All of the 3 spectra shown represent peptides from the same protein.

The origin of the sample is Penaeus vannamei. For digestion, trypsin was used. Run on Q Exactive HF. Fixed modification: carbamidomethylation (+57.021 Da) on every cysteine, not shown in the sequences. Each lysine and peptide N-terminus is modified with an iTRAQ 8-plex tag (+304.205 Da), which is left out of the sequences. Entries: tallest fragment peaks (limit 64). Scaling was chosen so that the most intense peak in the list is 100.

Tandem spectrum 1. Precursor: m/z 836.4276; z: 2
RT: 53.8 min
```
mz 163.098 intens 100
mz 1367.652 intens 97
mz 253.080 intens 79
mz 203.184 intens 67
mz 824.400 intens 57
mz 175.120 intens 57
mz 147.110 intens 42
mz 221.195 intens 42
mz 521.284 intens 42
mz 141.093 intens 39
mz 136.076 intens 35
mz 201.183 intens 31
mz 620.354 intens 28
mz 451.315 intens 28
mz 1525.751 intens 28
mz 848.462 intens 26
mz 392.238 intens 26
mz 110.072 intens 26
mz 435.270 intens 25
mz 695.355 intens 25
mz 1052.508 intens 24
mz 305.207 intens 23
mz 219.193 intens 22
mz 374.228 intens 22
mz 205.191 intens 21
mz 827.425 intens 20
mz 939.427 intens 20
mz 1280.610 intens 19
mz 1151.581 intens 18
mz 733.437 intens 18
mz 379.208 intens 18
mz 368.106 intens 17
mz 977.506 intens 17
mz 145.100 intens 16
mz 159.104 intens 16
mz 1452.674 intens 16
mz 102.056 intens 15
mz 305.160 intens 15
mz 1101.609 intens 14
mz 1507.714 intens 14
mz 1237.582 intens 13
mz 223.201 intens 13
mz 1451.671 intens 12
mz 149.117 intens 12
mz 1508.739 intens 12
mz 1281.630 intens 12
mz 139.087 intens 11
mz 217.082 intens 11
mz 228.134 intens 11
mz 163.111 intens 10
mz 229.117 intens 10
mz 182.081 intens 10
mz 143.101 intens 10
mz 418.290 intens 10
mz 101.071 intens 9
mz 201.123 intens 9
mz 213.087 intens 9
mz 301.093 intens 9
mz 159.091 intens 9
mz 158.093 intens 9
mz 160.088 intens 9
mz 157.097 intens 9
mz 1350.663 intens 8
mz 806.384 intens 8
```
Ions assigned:
175.120,y_1+ +R
435.270,y_3+ +LF
695.355,y_5+ +ME
824.400,y_6+ +E
939.427,y_7+ +D
1052.508,y_8+ +I
1151.581,y_9+ +V
1280.610,y_10+ +E
392.238,b_1+ +S
521.284,b_2+ +E
620.354,b_3+ +V
733.437,b_4+ +I
848.462,b_5+ +D
977.506,b_6+ +E
1237.582,b_8+ +ME
1350.663,b_9+ +L
158.093,y_1-NH3+
305.160,y_2-NH3+
806.384,y_6-H2O+
827.425,parent-H2O++
102.056,immonium E
Possible identities: {"SEVIDEMELFR": 0.99}

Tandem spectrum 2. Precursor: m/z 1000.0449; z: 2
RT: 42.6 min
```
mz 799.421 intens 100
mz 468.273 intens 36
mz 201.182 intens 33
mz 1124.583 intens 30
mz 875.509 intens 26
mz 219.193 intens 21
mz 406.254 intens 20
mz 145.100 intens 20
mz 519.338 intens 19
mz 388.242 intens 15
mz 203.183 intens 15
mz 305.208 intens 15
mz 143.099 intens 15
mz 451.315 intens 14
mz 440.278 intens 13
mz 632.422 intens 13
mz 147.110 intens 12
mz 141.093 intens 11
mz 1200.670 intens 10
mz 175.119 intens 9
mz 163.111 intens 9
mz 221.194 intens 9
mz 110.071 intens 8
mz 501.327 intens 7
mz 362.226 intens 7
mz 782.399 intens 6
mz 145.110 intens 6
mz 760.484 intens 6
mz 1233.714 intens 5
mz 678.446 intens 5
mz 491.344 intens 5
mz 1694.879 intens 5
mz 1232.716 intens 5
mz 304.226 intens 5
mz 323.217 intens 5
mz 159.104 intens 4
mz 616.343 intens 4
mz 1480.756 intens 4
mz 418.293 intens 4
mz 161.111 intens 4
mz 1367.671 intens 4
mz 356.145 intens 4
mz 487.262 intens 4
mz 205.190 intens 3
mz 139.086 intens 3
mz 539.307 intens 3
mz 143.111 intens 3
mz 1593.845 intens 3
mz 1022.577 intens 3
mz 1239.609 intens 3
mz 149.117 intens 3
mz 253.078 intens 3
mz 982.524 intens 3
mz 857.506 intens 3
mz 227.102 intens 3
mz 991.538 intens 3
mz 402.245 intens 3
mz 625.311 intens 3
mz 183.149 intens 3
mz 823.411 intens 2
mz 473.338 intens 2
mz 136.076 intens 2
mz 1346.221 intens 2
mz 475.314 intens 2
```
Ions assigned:
175.119,y_1+ +R
402.245,y_3+ +NI
539.307,y_4+ +H
799.421,y_6+ +PY
1124.583,y_9+ +PLD
1239.609,y_10+ +D
1367.671,y_11+ +Q
1480.756,y_12+ +I
1593.845,y_13+ +I
406.254,b_1+ +T
519.338,b_2+ +I
632.422,b_3+ +I
760.484,b_4+ +Q
875.509,b_5+ +D
1200.670,b_8+ +PLD
782.399,y_6-NH3+
501.327,b_2-H2O+
857.506,b_5-H2O+
1694.879,b_12-NH3+
491.344,a_2+
991.538,parent-NH3++
625.311,internal PYHNI
110.071,immonium H
136.076,immonium Y
Possible identities: {"TIIQDPLDPYHNIR": 0.99}

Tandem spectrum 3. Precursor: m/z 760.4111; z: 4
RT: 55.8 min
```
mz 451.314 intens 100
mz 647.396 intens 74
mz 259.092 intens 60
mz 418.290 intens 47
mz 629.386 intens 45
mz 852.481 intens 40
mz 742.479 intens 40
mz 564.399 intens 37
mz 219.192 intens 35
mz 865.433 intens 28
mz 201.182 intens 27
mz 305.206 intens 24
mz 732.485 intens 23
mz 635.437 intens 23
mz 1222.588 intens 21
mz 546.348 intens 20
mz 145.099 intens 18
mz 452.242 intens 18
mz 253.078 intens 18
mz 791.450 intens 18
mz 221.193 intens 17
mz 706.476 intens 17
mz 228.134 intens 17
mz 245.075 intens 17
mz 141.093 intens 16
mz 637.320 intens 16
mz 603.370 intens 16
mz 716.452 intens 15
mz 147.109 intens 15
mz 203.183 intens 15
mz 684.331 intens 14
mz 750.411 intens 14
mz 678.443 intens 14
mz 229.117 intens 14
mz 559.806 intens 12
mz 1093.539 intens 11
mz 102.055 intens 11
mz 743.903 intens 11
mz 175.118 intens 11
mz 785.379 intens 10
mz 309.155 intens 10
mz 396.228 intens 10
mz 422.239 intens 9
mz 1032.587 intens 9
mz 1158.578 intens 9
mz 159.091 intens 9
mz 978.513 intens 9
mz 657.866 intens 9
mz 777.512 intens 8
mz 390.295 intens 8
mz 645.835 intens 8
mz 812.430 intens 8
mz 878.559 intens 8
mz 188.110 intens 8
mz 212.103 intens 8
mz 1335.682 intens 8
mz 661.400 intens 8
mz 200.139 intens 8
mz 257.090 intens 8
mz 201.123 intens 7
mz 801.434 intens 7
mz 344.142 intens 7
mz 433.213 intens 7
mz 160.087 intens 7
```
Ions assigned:
451.314,y_1+ +K
564.399,y_2+ +I
678.443,y_3+ +N
852.481,y_12++
452.242,b_1+ +M(ox)
637.320,b_3+ +AN
750.411,b_4+ +I
865.433,b_5+ +D
978.513,b_6+ +L
1093.539,b_7+ +D
1222.588,b_8+ +E
1335.682,b_9+ +L
801.434,b_5-CH4SO+
309.155,internal PPN
344.142,internal DLD
422.239,internal LPPN
684.331,internal PPNLFD
102.055,immonium E
Possible identities: {"M(ox)ANIDLDELPPNLFDTLQNIK": 0.99}

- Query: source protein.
  Oplophorus-luciferin 2-monooxygenase non-catalytic subunit (C7M84_006288, A0A3R7P4H1).

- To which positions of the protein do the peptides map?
  SEVIDEMELFR (69-79), TIIQDPLDPYHNIR (94-107), MANIDLDELPPNLFDTLQNIK (218-238).

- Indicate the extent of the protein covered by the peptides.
  11% coverage, from 46 of 437 residues.